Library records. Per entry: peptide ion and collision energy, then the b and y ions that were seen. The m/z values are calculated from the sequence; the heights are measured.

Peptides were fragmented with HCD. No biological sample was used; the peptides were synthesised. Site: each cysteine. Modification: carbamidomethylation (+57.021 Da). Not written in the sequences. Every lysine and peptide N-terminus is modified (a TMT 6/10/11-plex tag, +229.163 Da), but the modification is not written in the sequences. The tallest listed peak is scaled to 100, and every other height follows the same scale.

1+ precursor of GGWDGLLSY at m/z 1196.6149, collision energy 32
287.192 : 6 (b1); 344.213 : 9 (b2); 530.292 : 12 (b3); 645.319 : 100 (b4); 702.341 : 42 (b5);
815.425 : 76 (b6); 928.509 : 51 (b7); 1015.541 : 23 (b8)

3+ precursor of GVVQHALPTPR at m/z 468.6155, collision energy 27
175.119 : 2 (y1); 235.640 : 2 (y4 2+); 272.172 : 2 (y2); 373.219 : 1 (y3); 375.727 : 85 (b5 2+);
386.260 : 6 (b2); 396.230 : 18 (y7 2+); 411.245 : 100 (b6 2+); 467.787 : 35 (b7 2+); 470.272 : 69 (y4);
485.328 : 16 (b3); 566.837 : 1 (b9 2+); 583.356 : 33 (y5); 613.387 : 41 (b4); 654.393 : 28 (y6);
791.452 : 5 (y7)

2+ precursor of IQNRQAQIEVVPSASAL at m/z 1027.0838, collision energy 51
132.102 : 21 (y1); 203.139 : 15 (y2); 290.171 : 2 (y3); 343.254 : 100 (b1); 471.313 : 70 (b2);
585.356 : 36 (b3); 591.351 : 11 (b8 2+); 655.873 : 19 (b9 2+); 741.457 : 25 (b4); 803.467 : 2 (b12 2+);
869.515 : 4 (b5); 882.502 : 4 (b14 2+); 940.553 : 21 (b6); 1068.611 : 12 (b7); 1181.695 : 3 (b8);
1310.738 : 6 (b9)

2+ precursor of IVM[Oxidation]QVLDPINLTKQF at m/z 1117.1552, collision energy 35
166.086 : 7 (y1); 343.254 : 76 (b1); 442.323 : 61 (b2); 589.358 : 13 (b3); 651.403 : 28 (y3);
717.417 : 20 (b4); 752.450 : 57 (y4); 816.485 : 17 (b5); 865.534 : 28 (y5); 929.569 : 11 (b6);
970.586 : 11 (b13 2+); 979.577 : 26 (y6); 1034.616 : 11 (b14 2+); 1044.596 : 33 (b7); 1189.714 : 100 (y8);
1304.741 : 22 (y9); 1417.825 : 17 (y10); 1516.894 : 7 (y11)

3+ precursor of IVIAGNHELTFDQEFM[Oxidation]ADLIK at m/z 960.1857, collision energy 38
343.254 : 27 (b1); 376.276 : 85 (y1); 442.323 : 17 (b2); 467.787 : 51 (b7 2+); 489.360 : 29 (y2);
532.309 : 100 (b8 2+); 555.407 : 20 (b3); 588.851 : 28 (b9 2+); 602.444 : 35 (y3); 626.444 : 14 (b4);
639.374 : 11 (b10 2+); 683.465 : 16 (b5); 712.909 : 3 (b11 2+); 717.471 : 17 (y4); 770.422 : 18 (b12 2+);
788.508 : 21 (y5); 797.508 : 59 (b6); 834.451 : 8 (b13 2+); 898.973 : 9 (b14 2+); 934.567 : 8 (b7);
935.543 : 8 (y6); 1063.610 : 10 (b8); 1082.612 : 4 (y7); 1176.694 : 5 (b9)